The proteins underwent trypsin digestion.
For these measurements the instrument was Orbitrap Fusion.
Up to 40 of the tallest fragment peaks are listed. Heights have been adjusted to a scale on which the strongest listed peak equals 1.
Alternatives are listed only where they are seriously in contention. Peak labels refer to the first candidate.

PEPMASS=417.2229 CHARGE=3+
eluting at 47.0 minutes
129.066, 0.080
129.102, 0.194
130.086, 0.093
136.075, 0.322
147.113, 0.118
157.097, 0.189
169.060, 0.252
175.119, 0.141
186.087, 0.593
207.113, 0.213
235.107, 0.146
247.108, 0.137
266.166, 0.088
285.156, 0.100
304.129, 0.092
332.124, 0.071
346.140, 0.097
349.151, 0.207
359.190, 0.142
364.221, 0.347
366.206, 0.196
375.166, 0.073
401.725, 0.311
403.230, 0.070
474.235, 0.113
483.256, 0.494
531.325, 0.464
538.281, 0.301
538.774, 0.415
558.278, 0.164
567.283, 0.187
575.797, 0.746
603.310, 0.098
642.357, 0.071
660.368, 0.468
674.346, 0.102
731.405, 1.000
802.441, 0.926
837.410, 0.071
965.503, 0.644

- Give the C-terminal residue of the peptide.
  K (lysine).

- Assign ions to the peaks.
  731.405 [y6]; 802.441 [y7]; 575.797 [y10^2]; 965.503 [y8]; 186.087 [GQ internal]; 483.256 [y8^2]; 660.368 [y5]; 531.325 [y4]; 538.774 [y9-17^2]; 136.075 [imm Y]; 401.725 [y7^2]; 538.281 [y9-18^2]; 207.113 [YA-28 internal]; 349.151 [GQY internal]; 366.206 [y6^2]; 129.102 [a2]; 157.097 [b2]; 567.283 [y10-17^2]; 235.107 [YA internal]; 147.113 [y1]; 285.156 [b3]; 130.086 [y1-17]; 266.166 [y4^2]; 642.357 [y5-18]

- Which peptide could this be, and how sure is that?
  VGQYAAEIRDK
Confidence: 99%

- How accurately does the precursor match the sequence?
  theoretical_mz=417.2227; error=+0.5 ppm.

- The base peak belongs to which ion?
  The m/z 731.405 peak is y6, meaning the last 6 residues (AEIRDK), charge 1+.

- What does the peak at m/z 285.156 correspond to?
  The signal at m/z 285.156 corresponds to b3, namely the first 3 residues (VGQ), charge 1+.